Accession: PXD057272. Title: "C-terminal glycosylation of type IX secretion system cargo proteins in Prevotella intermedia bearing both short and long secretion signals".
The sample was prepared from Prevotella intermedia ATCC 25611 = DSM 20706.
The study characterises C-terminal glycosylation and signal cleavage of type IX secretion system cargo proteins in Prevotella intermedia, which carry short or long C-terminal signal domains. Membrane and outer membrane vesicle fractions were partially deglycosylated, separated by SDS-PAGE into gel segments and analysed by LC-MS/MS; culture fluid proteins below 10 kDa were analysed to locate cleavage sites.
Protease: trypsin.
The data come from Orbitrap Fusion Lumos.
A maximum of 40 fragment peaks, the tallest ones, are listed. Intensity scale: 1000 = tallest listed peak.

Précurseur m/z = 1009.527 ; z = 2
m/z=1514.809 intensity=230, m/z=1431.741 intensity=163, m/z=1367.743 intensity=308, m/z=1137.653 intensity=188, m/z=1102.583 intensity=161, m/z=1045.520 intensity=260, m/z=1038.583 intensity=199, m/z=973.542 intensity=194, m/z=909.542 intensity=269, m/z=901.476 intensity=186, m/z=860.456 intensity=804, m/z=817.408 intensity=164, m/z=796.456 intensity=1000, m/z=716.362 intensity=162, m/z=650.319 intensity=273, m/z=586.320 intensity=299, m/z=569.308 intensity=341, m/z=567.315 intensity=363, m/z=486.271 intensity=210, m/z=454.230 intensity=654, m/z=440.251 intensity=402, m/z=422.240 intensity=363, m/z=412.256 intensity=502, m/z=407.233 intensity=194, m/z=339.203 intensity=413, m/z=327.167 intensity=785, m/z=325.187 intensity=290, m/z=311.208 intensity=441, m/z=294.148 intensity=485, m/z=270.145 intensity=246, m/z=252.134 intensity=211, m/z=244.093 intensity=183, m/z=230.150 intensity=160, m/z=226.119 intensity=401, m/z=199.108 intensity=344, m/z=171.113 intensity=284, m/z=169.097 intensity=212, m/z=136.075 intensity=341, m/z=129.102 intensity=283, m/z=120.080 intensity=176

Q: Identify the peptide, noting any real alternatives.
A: TPAGLFTEVELPINEIM(ox)K
Certainty: 99%
Close rivals: n/a

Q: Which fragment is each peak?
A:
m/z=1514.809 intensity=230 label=y13-CH4SO, m/z=1431.741 intensity=163 label=y12, m/z=1367.743 intensity=308 label=y12-CH4SO, m/z=1137.653 intensity=188 label=y10-CH4SO, m/z=1102.583 intensity=161 label=y9, m/z=1045.520 intensity=260 label=b10, m/z=1038.583 intensity=199 label=y9-CH4SO, m/z=973.542 intensity=194 label=y8, m/z=909.542 intensity=269 label=y8-CH4SO, m/z=901.476 intensity=186 label=y16-H2O++, m/z=860.456 intensity=804 label=y7, m/z=817.408 intensity=164 label=b8, m/z=796.456 intensity=1000 label=y7-CH4SO, m/z=716.362 intensity=162 label=?, m/z=650.319 intensity=273 label=y5, m/z=586.320 intensity=299 label=y5-CH4SO, m/z=569.308 intensity=341 label=b6-H2O, m/z=567.315 intensity=363 label=internal PINEI, m/z=486.271 intensity=210 label=internal PAGLF, m/z=454.230 intensity=654 label=internal PINE, m/z=440.251 intensity=402 label=b5, m/z=422.240 intensity=363 label=b5-H2O, m/z=412.256 intensity=502 label=a5, m/z=407.233 intensity=194 label=y3, m/z=339.203 intensity=413 label=internal PAGL, m/z=327.167 intensity=785 label=b4, m/z=325.187 intensity=290 label=internal PIN, m/z=311.208 intensity=441 label=?, m/z=294.148 intensity=485 label=y2, m/z=270.145 intensity=246 label=b3, m/z=252.134 intensity=211 label=b3-H2O, m/z=244.093 intensity=183 label=internal NE, m/z=230.150 intensity=160 label=y2-CH4SO, m/z=226.119 intensity=401 label=internal PAG, m/z=199.108 intensity=344 label=b2, m/z=171.113 intensity=284 label=a2, m/z=169.097 intensity=212 label=internal PA, m/z=136.075 intensity=341 label=?, m/z=129.102 intensity=283 label=y1-H2O, m/z=120.080 intensity=176 label=immonium F

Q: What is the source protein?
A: DUF4270 domain-containing protein (CTM59_10005, A0A2M8TKG4), residues 317 to 334 (shared; other genes: 12).

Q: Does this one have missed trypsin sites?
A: Zero.

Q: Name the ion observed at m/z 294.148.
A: m/z 294.148: y2, the last 2 residues (MK), charge 1+.

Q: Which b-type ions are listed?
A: b2, b3, b4, b5, b8 and b10.